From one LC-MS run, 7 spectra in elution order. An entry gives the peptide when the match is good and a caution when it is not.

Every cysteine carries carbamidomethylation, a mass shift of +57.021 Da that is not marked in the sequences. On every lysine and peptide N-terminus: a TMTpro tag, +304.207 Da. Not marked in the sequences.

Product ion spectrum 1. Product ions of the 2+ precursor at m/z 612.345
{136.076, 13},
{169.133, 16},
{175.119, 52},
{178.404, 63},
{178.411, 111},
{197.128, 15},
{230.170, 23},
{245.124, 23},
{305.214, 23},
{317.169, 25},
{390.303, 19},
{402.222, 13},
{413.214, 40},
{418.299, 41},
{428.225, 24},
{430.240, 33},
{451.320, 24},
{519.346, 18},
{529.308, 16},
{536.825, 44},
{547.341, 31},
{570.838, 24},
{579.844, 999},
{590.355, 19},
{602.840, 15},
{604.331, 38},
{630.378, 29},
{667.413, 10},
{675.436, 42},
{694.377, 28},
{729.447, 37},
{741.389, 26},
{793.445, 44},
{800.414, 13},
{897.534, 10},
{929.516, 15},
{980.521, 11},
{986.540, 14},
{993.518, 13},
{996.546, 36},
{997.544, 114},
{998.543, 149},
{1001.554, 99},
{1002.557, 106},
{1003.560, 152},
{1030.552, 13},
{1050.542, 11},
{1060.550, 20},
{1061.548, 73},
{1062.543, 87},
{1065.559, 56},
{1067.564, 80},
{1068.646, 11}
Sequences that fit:
* LEM[Oxidation]VPASR via the M+1 peak, probability 80%
Neutral mass: 1222.675 Da (M+1 peak)
Ion assignments: 175.119 is y1; 245.124 is y2-NH3; 305.214 is cleaved tag; 390.303 is a1; 413.214 is y4-NH3; 418.299 is b1; 430.240 is y4; 519.346 is a2; 529.308 is y5; 547.341 is b2; 579.844 is parent-CH4SO^2; 602.840 is parent-H2O^2; 630.378 is b3-CH4SO; 694.377 is b3; 729.447 is b4-CH4SO; 741.389 is y7-CH4SO; 793.445 is b4; 897.534 is b6-CH4SO; 1030.552 is b7-H2O

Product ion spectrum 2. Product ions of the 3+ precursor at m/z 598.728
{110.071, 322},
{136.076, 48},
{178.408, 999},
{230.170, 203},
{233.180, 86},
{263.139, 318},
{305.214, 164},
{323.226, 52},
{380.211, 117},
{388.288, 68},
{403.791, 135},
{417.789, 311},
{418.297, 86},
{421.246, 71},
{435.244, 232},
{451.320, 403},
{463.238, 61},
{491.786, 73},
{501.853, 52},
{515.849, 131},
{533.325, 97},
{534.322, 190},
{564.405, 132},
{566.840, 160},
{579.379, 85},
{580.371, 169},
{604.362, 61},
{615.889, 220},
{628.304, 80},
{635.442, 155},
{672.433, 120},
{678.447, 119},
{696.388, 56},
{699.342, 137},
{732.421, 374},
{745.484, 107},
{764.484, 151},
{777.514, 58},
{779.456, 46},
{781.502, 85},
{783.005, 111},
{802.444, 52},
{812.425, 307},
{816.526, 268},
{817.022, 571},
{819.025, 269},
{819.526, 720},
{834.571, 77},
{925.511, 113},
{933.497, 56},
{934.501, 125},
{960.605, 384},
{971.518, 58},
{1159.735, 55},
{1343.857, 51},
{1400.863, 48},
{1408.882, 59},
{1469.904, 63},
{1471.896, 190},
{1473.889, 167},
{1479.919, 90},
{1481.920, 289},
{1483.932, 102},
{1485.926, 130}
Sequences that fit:
* PKPVEAIK, probability 98%
Modifications: only the fixed ones | Elemental formula: C65[13C]21H147N13[15N]6O20 | Protein's organism: Homo sapiens | Neutral mass: 1793.162 Da | Residues the ladder does not order: P1-K2, P3-V4
Ion assignments: 305.214 is cleaved tag; 417.789 is b2^2; 451.320 is y1; 515.849 is b4^2; 564.405 is y2; 580.371 is b5^2; 615.889 is b6^2; 635.442 is y3; 672.433 is b7^2; 764.484 is y4; 834.571 is b2; 960.605 is y6; 1159.735 is b5; 1343.857 is b7

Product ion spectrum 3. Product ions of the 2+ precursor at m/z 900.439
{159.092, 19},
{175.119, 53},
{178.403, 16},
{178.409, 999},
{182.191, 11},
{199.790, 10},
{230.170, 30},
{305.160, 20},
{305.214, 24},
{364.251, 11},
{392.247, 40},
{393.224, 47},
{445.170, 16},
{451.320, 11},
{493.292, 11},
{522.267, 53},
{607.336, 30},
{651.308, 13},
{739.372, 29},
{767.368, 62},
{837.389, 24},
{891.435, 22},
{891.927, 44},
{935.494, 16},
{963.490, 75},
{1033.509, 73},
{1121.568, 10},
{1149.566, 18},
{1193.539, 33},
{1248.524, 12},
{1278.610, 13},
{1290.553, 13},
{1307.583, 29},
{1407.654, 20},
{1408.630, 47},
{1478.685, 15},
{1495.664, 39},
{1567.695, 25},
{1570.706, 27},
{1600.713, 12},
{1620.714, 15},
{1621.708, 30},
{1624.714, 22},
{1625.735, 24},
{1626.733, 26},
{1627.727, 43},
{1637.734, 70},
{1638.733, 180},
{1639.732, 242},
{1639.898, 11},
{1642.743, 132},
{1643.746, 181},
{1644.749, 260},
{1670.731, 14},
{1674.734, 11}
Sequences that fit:
* STNCPVWEEAFR, probability 99%
Modifications: only the fixed ones | Elemental formula: C73[13C]7H119N19[15N]2O24S | Protein's organism: Homo sapiens | Neutral mass: 1798.863 Da | Residues the ladder does not order: P5-V6
Ion assignments: 159.092 is imm. W; 175.119 is y1; 305.160 is y2-NH3; 305.214 is cleaved tag; 364.251 is a1; 392.247 is b1; 393.224 is y3; 445.170 is int WEE; 493.292 is b2; 522.267 is y4; 607.336 is b3; 651.308 is y5; 739.372 is a4; 767.368 is b4; 837.389 is y6; 891.435 is parent-H2O^2; 891.927 is parent-NH3^2; 935.494 is a6; 963.490 is b6; 1033.509 is y8; 1121.568 is a7; 1149.566 is b7; 1193.539 is y9; 1278.610 is b8; 1290.553 is y10-NH3; 1307.583 is y10; 1407.654 is b9; 1408.630 is y11; 1478.685 is b10

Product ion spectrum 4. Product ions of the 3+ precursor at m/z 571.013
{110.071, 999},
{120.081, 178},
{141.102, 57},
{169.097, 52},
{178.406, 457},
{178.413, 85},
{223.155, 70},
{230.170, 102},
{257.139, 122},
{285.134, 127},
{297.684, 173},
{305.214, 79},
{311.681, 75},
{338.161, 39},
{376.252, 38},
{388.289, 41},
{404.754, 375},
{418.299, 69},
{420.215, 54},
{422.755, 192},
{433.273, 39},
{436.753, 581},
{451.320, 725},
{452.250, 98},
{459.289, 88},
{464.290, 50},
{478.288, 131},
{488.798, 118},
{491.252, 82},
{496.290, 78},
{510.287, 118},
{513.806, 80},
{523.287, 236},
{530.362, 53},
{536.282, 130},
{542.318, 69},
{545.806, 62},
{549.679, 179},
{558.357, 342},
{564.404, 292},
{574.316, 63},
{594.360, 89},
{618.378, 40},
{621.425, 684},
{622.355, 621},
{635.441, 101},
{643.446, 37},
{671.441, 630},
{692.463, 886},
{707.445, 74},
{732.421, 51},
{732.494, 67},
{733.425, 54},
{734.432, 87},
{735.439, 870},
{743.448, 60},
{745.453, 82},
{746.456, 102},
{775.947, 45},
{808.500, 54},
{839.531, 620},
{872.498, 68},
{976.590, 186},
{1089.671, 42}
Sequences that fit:
* M[Oxidation]AVIHFAGLK, probability 99%
Modifications: oxidation on M1 | Elemental formula: C67[13C]14H133N15[15N]4O18S | Protein's organism: Homo sapiens | Neutral mass: 1710.017 Da | Residues the ladder does not order: none
Ion assignments: 110.071 is imm. H; 120.081 is imm. F; 257.139 is int HF-CO; 285.134 is int HF; 305.214 is cleaved tag; 436.753 is b5^2; 451.320 is y1; 452.250 is b1; 459.289 is b2-CH4SO; 488.798 is y6^2; 510.287 is b6^2; 523.287 is b2; 545.806 is b7^2; 549.679 is parent-CH4SO^3; 558.357 is b3-CH4SO; 564.404 is y2; 574.316 is b8^2; 594.360 is a3; 621.425 is y3; 622.355 is b3; 671.441 is b4-CH4SO; 692.463 is y4; 707.445 is a4; 735.439 is b4; 808.500 is b5-CH4SO; 839.531 is y5; 872.498 is b5; 976.590 is y6; 1089.671 is y7

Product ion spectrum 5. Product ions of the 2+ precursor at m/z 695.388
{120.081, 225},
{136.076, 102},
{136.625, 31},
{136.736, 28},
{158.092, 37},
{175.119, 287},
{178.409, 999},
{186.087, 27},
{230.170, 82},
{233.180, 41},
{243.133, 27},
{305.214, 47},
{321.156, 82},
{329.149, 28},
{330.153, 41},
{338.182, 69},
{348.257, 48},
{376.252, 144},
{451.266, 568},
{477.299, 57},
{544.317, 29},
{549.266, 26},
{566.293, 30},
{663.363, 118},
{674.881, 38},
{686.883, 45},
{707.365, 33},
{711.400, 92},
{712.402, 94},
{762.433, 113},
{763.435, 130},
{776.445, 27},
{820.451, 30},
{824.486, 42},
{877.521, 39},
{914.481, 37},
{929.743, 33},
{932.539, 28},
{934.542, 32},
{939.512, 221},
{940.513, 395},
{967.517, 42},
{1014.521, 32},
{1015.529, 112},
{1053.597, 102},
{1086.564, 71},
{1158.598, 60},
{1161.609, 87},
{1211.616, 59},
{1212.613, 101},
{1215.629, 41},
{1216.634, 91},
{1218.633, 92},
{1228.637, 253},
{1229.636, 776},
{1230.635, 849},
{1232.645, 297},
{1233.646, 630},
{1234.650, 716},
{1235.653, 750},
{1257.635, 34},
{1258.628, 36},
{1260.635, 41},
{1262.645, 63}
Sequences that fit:
* ATSFLDLYR, probability 99%
Modifications: only the fixed ones | Elemental formula: C58[13C]7H101N13[15N]2O18 | Protein's organism: Homo sapiens | Neutral mass: 1388.761 Da | Residues the ladder does not order: S3-F4
Ion assignments: 120.081 is imm. F; 136.076 is imm. Y; 158.092 is y1-NH3; 175.119 is y1; 305.214 is cleaved tag; 321.156 is y2-NH3; 338.182 is y2; 348.257 is a1; 376.252 is b1; 451.266 is y3; 477.299 is b2; 549.266 is y4-NH3; 566.293 is y4; 711.400 is b4; 824.486 is b5; 939.512 is b6; 1014.521 is y8

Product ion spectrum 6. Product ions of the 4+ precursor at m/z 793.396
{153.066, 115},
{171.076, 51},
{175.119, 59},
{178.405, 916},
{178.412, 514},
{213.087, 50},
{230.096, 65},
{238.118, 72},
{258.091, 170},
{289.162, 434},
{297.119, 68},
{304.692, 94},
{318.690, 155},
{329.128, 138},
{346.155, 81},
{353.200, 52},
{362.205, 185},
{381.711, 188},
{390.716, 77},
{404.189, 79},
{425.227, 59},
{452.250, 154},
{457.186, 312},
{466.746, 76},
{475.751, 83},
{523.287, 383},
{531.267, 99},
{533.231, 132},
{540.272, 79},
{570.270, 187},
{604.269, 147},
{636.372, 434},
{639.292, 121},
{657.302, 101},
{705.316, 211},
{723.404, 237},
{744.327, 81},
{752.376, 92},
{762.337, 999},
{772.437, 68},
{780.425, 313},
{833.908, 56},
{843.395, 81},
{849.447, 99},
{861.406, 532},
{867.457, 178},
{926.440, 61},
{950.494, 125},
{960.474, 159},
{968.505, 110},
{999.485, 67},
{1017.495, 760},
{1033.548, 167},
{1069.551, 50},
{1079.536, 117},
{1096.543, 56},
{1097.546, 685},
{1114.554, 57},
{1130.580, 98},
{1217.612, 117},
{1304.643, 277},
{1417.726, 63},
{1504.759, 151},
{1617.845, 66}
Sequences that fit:
* M[Oxidation]ALSGSTEPCAQLSISSIGVVGTAEDNR, probability 99%
Modifications: oxidation on M1 | Elemental formula: C124[13C]7H221N35[15N]2O49S2 | Neutral mass: 3169.555 Da | Residues the ladder does not order: P9-Q12
Ion assignments: 175.119 is y1; 230.096 is int PC-CO; 258.091 is int PC; 289.162 is y2; 329.128 is int PCA; 404.189 is y3; 452.250 is b1; 457.186 is int PCAQ; 523.287 is b2; 533.231 is y4; 570.270 is int PCAQL; 604.269 is y5; 636.372 is b3; 657.302 is int PCAQLS; 705.316 is y6; 723.404 is b4; 744.327 is y7-H2O; 762.337 is y7; 780.425 is b5; 843.395 is y8-H2O; 849.447 is b6-H2O; 861.406 is y8; 867.457 is b6; 950.494 is b7-H2O; 960.474 is y9; 968.505 is b7; 999.485 is y10-H2O; 1017.495 is y10; 1033.548 is b8-CH4SO; 1069.551 is a8; 1079.536 is b8-H2O; 1097.546 is b8; 1130.580 is y11; 1217.612 is y12; 1304.643 is y13; 1417.726 is y14; 1504.759 is y15; 1617.845 is y16

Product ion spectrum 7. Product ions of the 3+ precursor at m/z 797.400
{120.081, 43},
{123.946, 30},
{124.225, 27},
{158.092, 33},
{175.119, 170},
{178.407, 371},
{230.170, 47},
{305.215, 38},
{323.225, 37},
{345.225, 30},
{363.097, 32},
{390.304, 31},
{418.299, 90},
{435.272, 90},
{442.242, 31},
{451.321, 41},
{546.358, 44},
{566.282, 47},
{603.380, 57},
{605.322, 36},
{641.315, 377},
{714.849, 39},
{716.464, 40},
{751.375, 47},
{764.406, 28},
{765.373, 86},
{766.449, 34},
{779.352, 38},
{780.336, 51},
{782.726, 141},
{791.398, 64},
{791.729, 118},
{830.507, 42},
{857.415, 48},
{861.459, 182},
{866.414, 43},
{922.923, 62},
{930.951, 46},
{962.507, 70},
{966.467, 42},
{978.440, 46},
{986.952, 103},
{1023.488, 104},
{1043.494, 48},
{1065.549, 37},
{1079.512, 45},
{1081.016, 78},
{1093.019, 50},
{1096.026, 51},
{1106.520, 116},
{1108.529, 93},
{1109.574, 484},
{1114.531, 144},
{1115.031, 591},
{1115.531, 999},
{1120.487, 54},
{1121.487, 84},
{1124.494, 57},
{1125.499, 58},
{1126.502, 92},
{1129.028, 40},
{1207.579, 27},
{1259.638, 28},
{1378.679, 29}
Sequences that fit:
* LQGINCGPDFTPSFANLGR + a sodium ion in place of a proton (+21.982 Da) (site open), probability 90%
Protein's organism: Homo sapiens | Neutral mass: 2389.178 Da
Ion assignments: 120.081 is imm. F; 158.092 is y1-NH3; 175.119 is y1; 305.215 is cleaved tag; 345.225 is y3; 390.304 is a1; 418.299 is b1; 442.242 is y4-NH3; 546.358 is b2; 603.380 is b3; 716.464 is b4; 764.406 is y7; 791.398 is parent-H2O^3; 791.729 is parent-NH3^3; 830.507 is b5; 861.459 is y8; 922.923 is y17^2; 962.507 is y9; 978.440 is y18-NH3^2; 986.952 is y18^2; 1109.574 is y10

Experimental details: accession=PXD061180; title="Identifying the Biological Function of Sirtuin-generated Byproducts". The specimen is from Homo sapiens. The study asks whether O-acetyl-ADP-ribose, a byproduct of sirtuin deacetylation, and related metabolites bind proteins. HCT116 cell lysates were treated with water or each metabolite, heated over a temperature gradient, and the soluble proteome was quantified in one TMTpro multiplex using a proteome integral solubility (PISA) assay. The runs are basic reversed-phase fractions of that single multiplex. Sample details: strain: HCT116; material: cell lysate; extract: soluble fraction after 48-58 °C heat gradient; multiplexed treatments: water control, O-acetyl-ADP-ribose, ADP-ribose, nicotinamide, NAD, AMP (1 mM each). Enzyme used for proteolysis: trypsin. Acquisition: HCD on Orbitrap Fusion Lumos.